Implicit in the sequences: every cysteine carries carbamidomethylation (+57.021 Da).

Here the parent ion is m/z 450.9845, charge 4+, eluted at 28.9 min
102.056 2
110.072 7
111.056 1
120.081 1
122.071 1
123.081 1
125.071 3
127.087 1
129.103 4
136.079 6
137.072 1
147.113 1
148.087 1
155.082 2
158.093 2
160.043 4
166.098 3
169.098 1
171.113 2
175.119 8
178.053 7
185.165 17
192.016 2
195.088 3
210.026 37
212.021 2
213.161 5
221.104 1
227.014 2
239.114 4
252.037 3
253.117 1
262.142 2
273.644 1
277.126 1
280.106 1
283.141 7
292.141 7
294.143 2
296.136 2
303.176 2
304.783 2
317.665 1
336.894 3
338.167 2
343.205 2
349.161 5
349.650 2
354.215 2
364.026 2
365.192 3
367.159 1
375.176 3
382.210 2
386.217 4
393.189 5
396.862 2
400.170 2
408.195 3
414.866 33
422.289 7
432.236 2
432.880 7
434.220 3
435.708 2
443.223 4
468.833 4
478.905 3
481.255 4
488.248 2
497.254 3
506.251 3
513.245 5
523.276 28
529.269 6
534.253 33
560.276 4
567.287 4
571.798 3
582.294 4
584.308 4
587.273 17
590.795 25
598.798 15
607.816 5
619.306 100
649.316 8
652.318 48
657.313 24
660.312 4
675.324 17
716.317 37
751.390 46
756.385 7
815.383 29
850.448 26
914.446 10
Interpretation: VLPGHTPGQVVEHM(+15.99)QR 0.98
Molecular formula: C77H125N25O23S
Calculated mass: 1799.9101 Da
Bonds covered: 10 of 15
Species: Chlamydomonas reinhardtii
Precursor neutral mass: 1799.909 Da
Order not shown by the fragments: V1-L2, P3-G4, P7-Q9, H13-M14
Peak assignments:
- imm(E), 102.056
- imm(H), 110.072
- y1-NH3, 158.093
- y1, 175.119
- a2, 185.165
- b2, 213.161
- y4-CH4SO^2+, 262.142
- int. PGQ, 283.141
- int. PGH, 292.141
- y4^2+, 294.143
- int. GHT, 296.136
- y2, 303.176
- int. PGQV, 382.210
- y3-CH4SO, 386.217
- int. PGHT, 393.189
- y6^2+, 408.195
- y12^3+, 478.905
- y8-NH3^2+, 513.245
- y4-CH4SO, 523.276
- y4, 587.273
- y10^2+, 598.798
- y11^2+, 649.316
- y5-CH4SO, 652.318
- y5, 716.317
- y6-CH4SO, 751.390
- y6, 815.383
- y7, 914.446

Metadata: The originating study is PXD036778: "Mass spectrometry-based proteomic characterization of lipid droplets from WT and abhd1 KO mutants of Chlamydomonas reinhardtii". Source organism: Chlamydomonas reinhardtii. Sample details: material: isolated lipid droplets; treatment: nitrogen starvation; genotype: abhd1-2 knockout. The proteins were cleaved with trypsin. Instrument for these spectra: Q Exactive HF.